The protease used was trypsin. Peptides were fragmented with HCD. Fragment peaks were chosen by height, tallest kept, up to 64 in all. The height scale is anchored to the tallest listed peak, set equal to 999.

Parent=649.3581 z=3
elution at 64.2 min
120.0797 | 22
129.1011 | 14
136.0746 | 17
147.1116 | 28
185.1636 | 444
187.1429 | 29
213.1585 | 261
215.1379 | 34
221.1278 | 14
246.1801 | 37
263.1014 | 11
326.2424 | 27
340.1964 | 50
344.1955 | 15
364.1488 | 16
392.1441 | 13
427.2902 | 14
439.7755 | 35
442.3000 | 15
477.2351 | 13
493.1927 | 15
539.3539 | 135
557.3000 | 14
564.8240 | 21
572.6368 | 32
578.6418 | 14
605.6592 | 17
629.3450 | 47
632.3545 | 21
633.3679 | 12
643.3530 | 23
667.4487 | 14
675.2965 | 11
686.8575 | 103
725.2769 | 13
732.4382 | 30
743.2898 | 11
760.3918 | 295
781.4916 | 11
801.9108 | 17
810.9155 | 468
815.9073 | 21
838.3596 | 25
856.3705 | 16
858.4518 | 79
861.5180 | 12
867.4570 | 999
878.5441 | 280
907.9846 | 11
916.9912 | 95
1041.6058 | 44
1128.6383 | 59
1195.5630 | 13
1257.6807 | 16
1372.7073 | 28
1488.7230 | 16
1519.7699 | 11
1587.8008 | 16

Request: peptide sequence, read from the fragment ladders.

The precursor appears at m/z 649.3581 with charge 3+; its neutral mass is 1945.052 Da.

y series, C-terminal residue first, counted from water plus a proton (19.018):
y1 147.1116: +128.0938 = K
y2 246.1801: +99.0685 = V
y4 442.3000: +196.1199 = a gap that fits P + V (order open)
y5 539.3539: +97.0539 = P
y6 667.4487: +128.0948 = K
y7 781.4916: +114.0429 = N
y8 878.5441: +97.0525 = P
y9 1041.6058: +163.0617 = Y
y10 1128.6383: +87.0325 = S
y11 1257.6807: +129.0424 = E
y12 1372.7073: +115.0266 = D
y13 1519.7699: +147.0626 = F
From the end of the y ladder to the whole peptide (MH+): 426.29 = a stretch of undetermined residues

Reading from the N-terminal end, the b series starts at a proton (1.007):
b2 213.1585: +212.1512 = a gap that fits L/I + V (order open)
b3 326.2424: +113.0839 = L/I
b4 427.2902: +101.0478 = T

The steps fix [gap 212.1512]LTFDESYPNKP[gap 196.1199]VK, where a mass stands for residues that they leave open. I and L are not distinguished.

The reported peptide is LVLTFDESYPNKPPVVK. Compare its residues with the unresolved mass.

- LV: calculated 212.152, observed 212.1512
- PV: calculated 196.121, observed 196.1199
Total: 1945.056 Da calculated, 1945.052 Da from the precursor.

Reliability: secure, 99%
Ion assignments: 867.4570 -> y15²⁺, 810.9155 -> y14²⁺, 185.1636 -> a2, 760.3918 -> y13²⁺, 878.5441 -> y8, 213.1585 -> b2, 539.3539 -> y5, 686.8575 -> y12²⁺, 916.9912 -> y16²⁺, 858.4518 -> y15-H2O²⁺, 1128.6383 -> y10, 340.1964 -> internal PNK, 629.3450 -> y11²⁺, 1041.6058 -> y9, 246.1801 -> y2, 439.7755 -> y8²⁺, 215.1379 -> internal LT, 187.1429 -> internal LT-CO, 1372.7073 -> y12, 147.1116 -> y1, 326.2424 -> b3, 643.3530 -> precursor-H2O³⁺, 120.0797 -> imm(F), 564.8240 -> y10²⁺, 136.0746 -> imm(Y), 801.9108 -> y14-H2O²⁺, 1257.6807 -> y11, 364.1488 -> internal TFD, 493.1927 -> internal TFDE, 442.3000 -> y4, 427.2902 -> b4, 578.6418 -> y15³⁺, 667.4487 -> y6, 129.1011 -> y1-H2O, 392.1441 -> internal FDE, 477.2351 -> internal LTFD, 633.3679 -> internal PNKPPV, 861.5180 -> y8-NH3, 907.9846 -> y16-H2O²⁺, 263.1014 -> internal FD, 1519.7699 -> y13, 781.4916 -> y7